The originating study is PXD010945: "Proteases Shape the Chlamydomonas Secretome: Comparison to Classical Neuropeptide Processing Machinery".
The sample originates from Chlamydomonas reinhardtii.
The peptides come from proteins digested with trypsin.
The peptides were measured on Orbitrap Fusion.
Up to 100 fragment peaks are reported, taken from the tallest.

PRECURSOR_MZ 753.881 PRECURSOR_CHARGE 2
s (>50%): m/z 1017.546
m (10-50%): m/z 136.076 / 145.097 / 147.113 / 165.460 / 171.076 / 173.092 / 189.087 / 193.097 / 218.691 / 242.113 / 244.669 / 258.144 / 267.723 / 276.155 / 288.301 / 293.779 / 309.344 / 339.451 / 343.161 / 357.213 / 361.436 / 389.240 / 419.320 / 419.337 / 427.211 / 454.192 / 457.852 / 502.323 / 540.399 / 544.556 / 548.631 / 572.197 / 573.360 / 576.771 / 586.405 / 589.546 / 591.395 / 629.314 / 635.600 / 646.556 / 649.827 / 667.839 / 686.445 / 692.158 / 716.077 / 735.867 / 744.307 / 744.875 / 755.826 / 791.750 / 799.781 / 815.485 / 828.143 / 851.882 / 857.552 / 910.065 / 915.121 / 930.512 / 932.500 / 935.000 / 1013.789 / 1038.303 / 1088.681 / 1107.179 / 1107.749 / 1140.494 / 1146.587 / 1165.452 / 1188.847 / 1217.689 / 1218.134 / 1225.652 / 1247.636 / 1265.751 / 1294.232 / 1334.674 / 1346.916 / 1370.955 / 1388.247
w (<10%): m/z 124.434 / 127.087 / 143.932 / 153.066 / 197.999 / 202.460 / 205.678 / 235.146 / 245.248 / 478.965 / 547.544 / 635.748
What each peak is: 145.097 is a2; 147.113 is y1; 173.092 is b2; 242.113 is b3-H2O; 258.144 is y2-H2O; 276.155 is y2; 343.161 is b4-H2O; 389.240 is y3; 502.323 is y4; 573.360 is y5; 667.839 is y12 2+; 686.445 is y6; 744.875 is p-H2O 2+; 815.485 is y7; 930.512 is y8; 1017.546 is y9; 1146.587 is y10; 1247.636 is y11; 1334.674 is y12
Candidates, best first:
1. ATSTESDEIALLEK (firm)
Modified residues: none | Explained intensity: 38% | Taxon: Chlamydomonas reinhardtii